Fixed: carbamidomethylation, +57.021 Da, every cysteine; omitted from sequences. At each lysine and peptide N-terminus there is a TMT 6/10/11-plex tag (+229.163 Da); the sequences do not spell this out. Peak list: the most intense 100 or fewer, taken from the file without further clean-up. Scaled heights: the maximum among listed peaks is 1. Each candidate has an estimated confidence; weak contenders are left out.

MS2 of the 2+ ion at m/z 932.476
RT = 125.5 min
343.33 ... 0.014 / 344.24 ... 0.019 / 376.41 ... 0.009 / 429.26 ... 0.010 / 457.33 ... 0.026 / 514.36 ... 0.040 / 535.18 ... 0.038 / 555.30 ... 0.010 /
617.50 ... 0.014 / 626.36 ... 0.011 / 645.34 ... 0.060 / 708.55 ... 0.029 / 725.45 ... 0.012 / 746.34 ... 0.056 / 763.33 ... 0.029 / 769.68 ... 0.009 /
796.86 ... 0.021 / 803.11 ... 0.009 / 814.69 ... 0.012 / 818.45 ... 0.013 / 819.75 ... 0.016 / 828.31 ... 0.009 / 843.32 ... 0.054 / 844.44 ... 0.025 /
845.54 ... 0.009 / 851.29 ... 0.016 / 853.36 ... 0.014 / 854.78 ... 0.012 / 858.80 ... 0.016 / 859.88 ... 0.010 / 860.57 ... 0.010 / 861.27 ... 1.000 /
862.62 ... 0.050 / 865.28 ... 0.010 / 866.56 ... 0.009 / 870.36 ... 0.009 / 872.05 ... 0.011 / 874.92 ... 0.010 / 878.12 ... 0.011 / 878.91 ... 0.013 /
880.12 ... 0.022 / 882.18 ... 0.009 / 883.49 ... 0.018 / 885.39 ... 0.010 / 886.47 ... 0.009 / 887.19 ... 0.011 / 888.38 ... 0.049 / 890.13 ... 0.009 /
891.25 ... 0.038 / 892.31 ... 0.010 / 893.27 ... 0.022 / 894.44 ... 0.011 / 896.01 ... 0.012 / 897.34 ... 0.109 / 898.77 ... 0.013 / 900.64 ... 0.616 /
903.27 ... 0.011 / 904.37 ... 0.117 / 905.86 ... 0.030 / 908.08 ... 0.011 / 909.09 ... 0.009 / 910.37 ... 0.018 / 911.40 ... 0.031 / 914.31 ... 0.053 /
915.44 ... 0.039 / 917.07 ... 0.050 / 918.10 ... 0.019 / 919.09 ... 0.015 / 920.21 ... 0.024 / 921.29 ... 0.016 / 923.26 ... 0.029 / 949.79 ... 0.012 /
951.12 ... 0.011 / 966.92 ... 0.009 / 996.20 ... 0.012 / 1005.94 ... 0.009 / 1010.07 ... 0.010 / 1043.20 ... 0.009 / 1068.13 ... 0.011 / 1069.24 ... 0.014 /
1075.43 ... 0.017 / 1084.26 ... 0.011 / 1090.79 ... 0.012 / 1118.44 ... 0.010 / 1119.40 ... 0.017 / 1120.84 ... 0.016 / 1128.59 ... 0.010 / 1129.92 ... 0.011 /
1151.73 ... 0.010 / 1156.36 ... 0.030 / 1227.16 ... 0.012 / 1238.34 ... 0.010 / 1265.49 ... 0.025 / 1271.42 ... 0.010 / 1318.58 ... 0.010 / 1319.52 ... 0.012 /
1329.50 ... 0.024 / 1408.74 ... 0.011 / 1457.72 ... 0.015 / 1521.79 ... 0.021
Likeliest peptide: LGPEVASLAM[Oxidation]DSLCR
Confidence: probable, 90%
Modified residues: oxidation on M10; Chemical formula: C75[13C]4H135N20[15N]O26S2; Theoretical neutral mass: 1862.9433 Da; Explained intensity: 2%; Cleavages seen: 2 of 14; Source protein: Protoporphyrinogen oxidase (PPOX, P50336); Residues: 154-168
Fragment matches:
535.18: y4+
1521.79: y14+
1329.50: b11+

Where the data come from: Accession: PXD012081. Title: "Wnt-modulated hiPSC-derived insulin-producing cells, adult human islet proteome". Species of origin: Homo sapiens. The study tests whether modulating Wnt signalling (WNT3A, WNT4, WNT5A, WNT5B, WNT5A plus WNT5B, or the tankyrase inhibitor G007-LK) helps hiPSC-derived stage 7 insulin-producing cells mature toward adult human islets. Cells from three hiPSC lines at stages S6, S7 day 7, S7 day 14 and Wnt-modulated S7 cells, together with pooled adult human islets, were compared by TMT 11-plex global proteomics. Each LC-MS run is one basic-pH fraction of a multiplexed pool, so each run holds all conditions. Sample conditions: run type: fraction series; material: hiPSC-derived pancreatic endocrine cells and adult pancreatic islets (mixed in TMT pool); extract: basic pH reversed-phase peptide fraction. Proteins were cut into peptides with trypsin. Instrument used: Orbitrap Fusion. Fragmentation used: CID. Fragment m/z values are accurate only to about 0.5.